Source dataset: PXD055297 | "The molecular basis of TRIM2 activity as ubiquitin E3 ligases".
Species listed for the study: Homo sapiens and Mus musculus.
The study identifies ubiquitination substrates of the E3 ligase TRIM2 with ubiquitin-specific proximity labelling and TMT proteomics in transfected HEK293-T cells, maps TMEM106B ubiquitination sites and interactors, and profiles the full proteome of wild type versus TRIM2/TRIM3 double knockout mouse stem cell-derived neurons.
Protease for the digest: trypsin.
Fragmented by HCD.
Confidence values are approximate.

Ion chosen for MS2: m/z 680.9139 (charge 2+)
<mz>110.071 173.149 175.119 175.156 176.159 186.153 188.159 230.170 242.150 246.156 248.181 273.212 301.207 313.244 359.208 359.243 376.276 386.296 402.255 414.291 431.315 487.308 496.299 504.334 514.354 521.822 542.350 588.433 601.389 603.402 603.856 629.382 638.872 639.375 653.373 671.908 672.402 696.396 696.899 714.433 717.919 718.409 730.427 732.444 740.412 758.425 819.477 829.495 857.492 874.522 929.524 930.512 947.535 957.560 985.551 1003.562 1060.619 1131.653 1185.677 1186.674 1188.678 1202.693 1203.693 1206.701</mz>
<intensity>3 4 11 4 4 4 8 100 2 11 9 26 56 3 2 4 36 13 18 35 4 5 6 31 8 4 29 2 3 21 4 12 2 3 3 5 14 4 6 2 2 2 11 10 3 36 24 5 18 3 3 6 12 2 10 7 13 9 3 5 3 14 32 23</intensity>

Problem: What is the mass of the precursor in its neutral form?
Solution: It is 1359.813 Da, since (m/z − 1.00728) × 2 gives that value.

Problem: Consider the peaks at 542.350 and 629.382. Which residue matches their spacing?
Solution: The gap is 87.032, which matches serine (S), residue mass 87.032.

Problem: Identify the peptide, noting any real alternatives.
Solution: (+229.16)-ALQSEVQK(+229.16)
Posterior probability: 0.99
Competing matches: n/a

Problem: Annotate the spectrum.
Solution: whole tag (230.170), internal LQ (242.150), a1 (273.212), b1 (301.207), y1 (376.276), a2 (386.296), b2 (414.291), y2-NH3 (487.308), y2 (504.334), a3 (514.354), b3 (542.350), a4 (601.389), y3 (603.402), b4 (629.382), p-H2O++ (671.908), p-NH3++ (672.402), y4-H2O (714.433), a5 (730.427), y4 (732.444), b5-H2O (740.412), b5 (758.425), y5 (819.477), a6 (829.495), b6 (857.492), y6-H2O (929.524), y6-NH3 (930.512), y6 (947.535), a7 (957.560), b7 (985.551), y7 (1060.619)

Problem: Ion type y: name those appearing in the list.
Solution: y1, y2, y3, y4, y5, y6 and y7.